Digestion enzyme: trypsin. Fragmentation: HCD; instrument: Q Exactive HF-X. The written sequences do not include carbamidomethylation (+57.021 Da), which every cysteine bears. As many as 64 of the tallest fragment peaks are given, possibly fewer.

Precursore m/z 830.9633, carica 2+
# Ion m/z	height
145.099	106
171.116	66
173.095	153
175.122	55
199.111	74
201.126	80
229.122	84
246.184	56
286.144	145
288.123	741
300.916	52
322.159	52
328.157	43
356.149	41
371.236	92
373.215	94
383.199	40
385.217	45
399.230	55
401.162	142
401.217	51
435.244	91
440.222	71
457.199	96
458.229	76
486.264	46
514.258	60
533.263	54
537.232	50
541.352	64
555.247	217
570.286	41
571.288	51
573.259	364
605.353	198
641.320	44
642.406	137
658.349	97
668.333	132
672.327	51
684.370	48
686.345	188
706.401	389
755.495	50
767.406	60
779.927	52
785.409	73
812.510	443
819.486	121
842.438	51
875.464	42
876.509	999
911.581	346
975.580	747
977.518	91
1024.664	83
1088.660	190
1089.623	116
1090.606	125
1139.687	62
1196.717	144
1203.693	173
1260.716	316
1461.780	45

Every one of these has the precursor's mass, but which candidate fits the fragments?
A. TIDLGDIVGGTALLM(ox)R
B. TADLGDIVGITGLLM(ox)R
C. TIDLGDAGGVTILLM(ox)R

Best fit: B

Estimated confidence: very strong, 99%
Peaks accounted for: {"a2": 145.099, "int. LG": 171.116, "b2": 173.095, "y1": 175.122, "int. DL-CO": 201.126, "int. DL": 229.122, "int. DLG": 286.144, "b3": 288.123, "y2": 322.159, "int. VGIT": 371.236, "b4-H2O": 383.199, "int. GDIV": 385.217, "int. LGDI": 399.230, "y3": 435.244, "b5-H2O": 440.222, "b5": 458.229, "y5-CH4SO": 541.352, "b6-H2O": 555.247, "b6": 573.259, "y5": 605.353, "y6-CH4SO": 642.406, "a7": 658.349, "b7-H2O": 668.333, "b7": 686.345, "y6": 706.401, "b8-H2O": 767.406, "b8": 785.409, "y8-CH4SO": 812.510, "y7": 819.486, "b9": 842.438, "y8": 876.509, "y9-CH4SO": 911.581, "y9": 975.580, "y10-CH4SO": 1024.664, "y10": 1088.660, "y11-CH4SO": 1139.687, "y12-CH4SO": 1196.717, "y11": 1203.693, "y12": 1260.716}
Likely interfering peptide: TPEEILTDILGDDVK (2+, m/z 829.44): b2 199.111, y2 246.184, b3 328.157, b4 457.199, y5 533.263, b5 570.286